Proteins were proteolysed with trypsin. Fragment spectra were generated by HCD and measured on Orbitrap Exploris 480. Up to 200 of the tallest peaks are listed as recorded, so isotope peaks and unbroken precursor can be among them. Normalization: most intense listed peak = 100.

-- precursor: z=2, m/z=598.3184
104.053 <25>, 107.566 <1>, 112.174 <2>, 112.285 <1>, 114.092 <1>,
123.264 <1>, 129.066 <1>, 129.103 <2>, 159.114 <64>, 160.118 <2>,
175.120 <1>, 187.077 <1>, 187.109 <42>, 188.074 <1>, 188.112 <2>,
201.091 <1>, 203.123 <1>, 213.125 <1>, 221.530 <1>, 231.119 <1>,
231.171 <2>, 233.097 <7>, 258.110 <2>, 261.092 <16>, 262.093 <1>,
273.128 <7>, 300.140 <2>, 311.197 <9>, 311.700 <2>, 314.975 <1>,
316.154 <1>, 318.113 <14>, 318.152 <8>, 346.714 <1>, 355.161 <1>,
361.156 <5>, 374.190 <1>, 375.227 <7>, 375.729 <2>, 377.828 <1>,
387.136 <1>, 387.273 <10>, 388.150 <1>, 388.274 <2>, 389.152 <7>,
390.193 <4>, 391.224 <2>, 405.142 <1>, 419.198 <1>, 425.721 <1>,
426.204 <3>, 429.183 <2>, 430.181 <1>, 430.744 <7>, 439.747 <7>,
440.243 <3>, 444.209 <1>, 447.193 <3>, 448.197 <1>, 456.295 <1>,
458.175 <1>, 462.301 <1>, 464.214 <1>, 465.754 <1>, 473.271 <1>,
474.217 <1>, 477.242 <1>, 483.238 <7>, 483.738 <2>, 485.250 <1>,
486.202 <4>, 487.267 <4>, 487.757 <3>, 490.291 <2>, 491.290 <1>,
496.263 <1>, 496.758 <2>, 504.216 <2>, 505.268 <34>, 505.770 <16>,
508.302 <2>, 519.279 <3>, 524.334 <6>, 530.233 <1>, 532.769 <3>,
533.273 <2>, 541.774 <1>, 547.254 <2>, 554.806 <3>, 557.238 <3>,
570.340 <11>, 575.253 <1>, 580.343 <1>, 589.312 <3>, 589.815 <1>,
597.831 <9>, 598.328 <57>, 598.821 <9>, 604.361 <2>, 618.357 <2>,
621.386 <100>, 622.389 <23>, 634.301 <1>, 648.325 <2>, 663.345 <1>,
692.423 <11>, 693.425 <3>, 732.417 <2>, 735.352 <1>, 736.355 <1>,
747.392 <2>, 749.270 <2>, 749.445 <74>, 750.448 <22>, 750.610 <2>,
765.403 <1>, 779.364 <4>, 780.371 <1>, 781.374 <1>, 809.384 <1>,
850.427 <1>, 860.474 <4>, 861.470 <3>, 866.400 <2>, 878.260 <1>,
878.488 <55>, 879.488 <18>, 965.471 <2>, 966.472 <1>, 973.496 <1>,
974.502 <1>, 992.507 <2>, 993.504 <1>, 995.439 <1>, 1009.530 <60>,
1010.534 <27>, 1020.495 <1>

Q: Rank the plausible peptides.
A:
1. SVMEGAPHRVL (confidence 99%)

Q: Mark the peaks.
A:
- 104.053: Imm-M
- 114.092: y(1)-18
- 129.066: int GA
- 159.114: a(2)
- 160.118: a(2) M+1
- 187.109: b(2)
- 188.112: b(2) M+1
- 203.123: int VM-28
- 231.119: int VM
- 231.171: y(2)
- 233.097: int ME-28
- 258.110: int EGA
- 261.092: int ME
- 262.093: int ME M+1
- 300.140: b(3)-18
- 311.197: y(5)^2+
- 311.700: y(5)^2+ M+1
- 318.113: int MEG
- 318.152: b(3)
- 346.714: y(6)^2+
- 355.161: int EGAP
- 375.227: y(7)^2+
- 375.729: y(7)^2+ M+1
- 387.273: y(3)
- 388.274: y(3) M+1
- 389.152: int MEGA
- 391.224: int PHR
- 419.198: a(4)
- 429.183: b(4)-18
- 430.744: y(8)-18^2+
- 439.747: y(8)^2+
- 447.193: b(4)
- 448.197: b(4) M+1
- 483.238: b(9)^2+
- 483.738: b(9)^2+ M+1
- 486.202: b(5)-18
- 490.291: int PHRV
- 491.290: int PHRV M+1
- 496.263: y(9)-18^2+
- 496.758: y(9)-17^2+
- 504.216: b(5)
- 505.268: y(9)^2+
- 505.770: y(9)^2+ M+1
- 524.334: y(4)
- 532.769: b(10)^2+
- 533.273: b(10)^2+ M+1
- 547.254: a(6)
- 554.806: y(10)^2+
- 557.238: b(6)-18
- 575.253: b(6)
- 589.312: precursor-18^2+
- 589.815: precursor-18^2+ M+1
- 604.361: y(5)-17
- 621.386: y(5)
- 622.389: y(5) M+1
- 692.423: y(6)
- 693.425: y(6) M+1
- 732.417: y(7)-17
- 749.445: y(7)
- 750.448: y(7) M+1
- 860.474: y(8)-18
- 861.470: y(8)-18 M+1
- 878.488: y(8)
- 879.488: y(8) M+1
- 965.471: b(9)
- 966.472: b(9) M+1
- 992.507: y(9)-17
- 993.504: y(9)-17 M+1
- 1009.530: y(9)
- 1010.534: y(9) M+1

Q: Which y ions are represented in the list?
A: y2, y3, y4, y5, y6, y7, y8, y9 and y10.

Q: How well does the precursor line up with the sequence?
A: By calculation the m/z is 598.3162, which means an error of +3.6 ppm.